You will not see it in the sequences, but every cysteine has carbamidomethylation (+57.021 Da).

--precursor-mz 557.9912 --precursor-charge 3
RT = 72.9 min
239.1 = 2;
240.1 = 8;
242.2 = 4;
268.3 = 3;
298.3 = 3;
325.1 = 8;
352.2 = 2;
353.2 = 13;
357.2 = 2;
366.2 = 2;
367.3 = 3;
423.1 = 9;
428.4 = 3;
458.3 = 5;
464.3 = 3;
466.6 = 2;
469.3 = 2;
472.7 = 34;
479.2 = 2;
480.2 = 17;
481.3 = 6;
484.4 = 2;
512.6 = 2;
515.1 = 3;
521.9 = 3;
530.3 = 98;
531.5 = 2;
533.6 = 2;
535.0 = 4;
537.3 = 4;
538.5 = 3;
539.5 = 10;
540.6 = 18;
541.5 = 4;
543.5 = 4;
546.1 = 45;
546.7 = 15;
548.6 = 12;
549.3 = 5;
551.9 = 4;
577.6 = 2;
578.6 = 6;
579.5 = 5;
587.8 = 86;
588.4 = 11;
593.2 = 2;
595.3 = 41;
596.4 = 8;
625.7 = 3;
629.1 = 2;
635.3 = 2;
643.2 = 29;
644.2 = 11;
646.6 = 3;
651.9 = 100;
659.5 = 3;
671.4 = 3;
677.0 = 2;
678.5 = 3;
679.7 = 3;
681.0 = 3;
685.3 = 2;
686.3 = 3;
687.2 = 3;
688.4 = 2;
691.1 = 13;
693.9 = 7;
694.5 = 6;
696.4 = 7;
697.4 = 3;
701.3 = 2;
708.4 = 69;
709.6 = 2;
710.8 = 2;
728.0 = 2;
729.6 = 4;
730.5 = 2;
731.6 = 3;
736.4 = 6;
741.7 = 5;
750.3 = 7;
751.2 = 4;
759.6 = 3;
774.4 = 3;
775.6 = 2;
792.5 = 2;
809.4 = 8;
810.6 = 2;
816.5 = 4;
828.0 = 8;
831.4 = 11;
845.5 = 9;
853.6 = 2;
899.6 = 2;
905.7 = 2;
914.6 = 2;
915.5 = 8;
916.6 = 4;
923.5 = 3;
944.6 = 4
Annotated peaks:
ion	m/z
y2 +IK[+8.0142]	268.3
y3 +V	367.3
y5 +DI	595.3
y7 +NK[+8.0142]	845.5
y7++	423.1
y9++ +TL	530.3
y10++ +D	587.8
y11++ +Q	651.9
y12++ +I	708.4
y12+++	472.7
b9++	539.5
b2-NH3	240.1
b3-NH3	353.2
b7-H2O	809.4
y4 or b4-H2O	480.2
y5 isotope	596.4
b7-H2O isotope	810.6
Rank 1: QQIQDTLNK[+8.0142]DIVIK[+8.0142] (99%)
Chemical formula: C60[13C]12H126N16[15N]4O24 | Calculated monoisotopic mass: 1670.9538 Da | Explained intensity: 55% | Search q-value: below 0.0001 | Taxon: Staphylococcus aureus | Order not shown by the fragments: T6-L7, N8-K9, D10-I11, I13-K14

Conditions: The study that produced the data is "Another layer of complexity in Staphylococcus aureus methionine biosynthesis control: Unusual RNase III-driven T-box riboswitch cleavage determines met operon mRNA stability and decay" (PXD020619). Organism(s): Staphylococcus aureus subsp. aureus str. Newman. The peptides come from proteins digested with trypsin. MS/MS fragmentation: CID. MS2 resolution: low (0.5 m/z tolerance).